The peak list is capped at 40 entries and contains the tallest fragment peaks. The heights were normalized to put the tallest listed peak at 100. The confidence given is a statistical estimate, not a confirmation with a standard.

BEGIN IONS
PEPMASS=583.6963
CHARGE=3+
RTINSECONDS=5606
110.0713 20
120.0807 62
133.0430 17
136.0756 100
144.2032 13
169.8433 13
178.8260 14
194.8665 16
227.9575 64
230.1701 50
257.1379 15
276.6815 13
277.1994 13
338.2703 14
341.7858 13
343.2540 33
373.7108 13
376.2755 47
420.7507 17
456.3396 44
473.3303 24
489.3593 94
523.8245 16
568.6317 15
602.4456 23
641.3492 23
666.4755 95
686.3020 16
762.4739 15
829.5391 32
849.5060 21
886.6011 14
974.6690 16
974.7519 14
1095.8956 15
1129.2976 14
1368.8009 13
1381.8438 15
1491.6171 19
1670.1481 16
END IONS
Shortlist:
1. [TMT6plex]-LLPLYASC[Carbamidomethyl]LLK[TMT6plex]	0.99
Modified residues: a TMT 6/10/11-plex tag on the N-terminus, carbamidomethylation on C8 and a TMT 6/10/11-plex tag on K11 | Elemental formula: C77[13C]8H143N15[15N]2O19S | Monoisotopic mass: 1748.0676 Da | Error: -0.3 ppm | Intensity explained: 52% | Bonds covered: 9 of 10 | Source protein: Secretory 24CD, isoform C (Sec24CD, M9PC99) | Location: 1003-1013 | Taxon: Drosophila melanogaster | Measured neutral mass: 1748.067 Da | Residues the ladder does not order: P3-L4
Fragment matches: y1 at 376.28, y2 at 489.36, y3 at 602.45, y4 at 762.47, y5 at 849.51, b1 at 343.25, b2 at 456.34, b4 at 666.48, b5 at 829.54, imm(C(cam)) at 133.04, imm(Y) at 136.08, intact tag at 230.17

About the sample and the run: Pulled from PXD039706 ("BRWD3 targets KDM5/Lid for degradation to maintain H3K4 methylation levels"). organism=Drosophila melanogaster. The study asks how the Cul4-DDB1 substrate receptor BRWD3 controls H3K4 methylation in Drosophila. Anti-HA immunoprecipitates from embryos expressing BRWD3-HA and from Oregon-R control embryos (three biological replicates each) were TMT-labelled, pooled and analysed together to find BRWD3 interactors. Conditions of this sample: material: embryos; time: 18-24 h after egg laying; extract: anti-HA immunoprecipitation; mixed conditions: BRWD3-HA IP and Oregon-R control IP, 3 replicates each. Proteolysis: trypsin. The instrument was Orbitrap Fusion, and the fragmentation method was HCD.